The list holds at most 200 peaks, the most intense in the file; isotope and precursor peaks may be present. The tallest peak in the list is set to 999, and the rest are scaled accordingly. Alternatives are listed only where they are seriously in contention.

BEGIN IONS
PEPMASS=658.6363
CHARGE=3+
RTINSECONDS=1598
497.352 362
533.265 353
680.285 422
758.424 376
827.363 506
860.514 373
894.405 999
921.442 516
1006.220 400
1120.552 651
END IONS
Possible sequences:
1. SVVTHPQDGPEFM(+15.99)AEDAK: fairly confident, 90%
Modified residues: oxidation on M13 | Theoretical neutral mass: 1972.8837 Da | Cleavages seen: 5 of 17 | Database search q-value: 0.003 | Measured neutral mass: 1972.887 Da | Cleavage: one end was not made by the enzyme
Identified fragments: 533.27 -> y5 | 680.29 -> y6 | 827.36 -> y7 | 894.41 -> y16++ | 921.44 -> b9

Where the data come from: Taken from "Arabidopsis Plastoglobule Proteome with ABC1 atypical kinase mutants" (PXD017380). Taxon: Arabidopsis thaliana. Enzyme used for proteolysis: trypsin. Measurements were performed with Q Exactive as the instrument.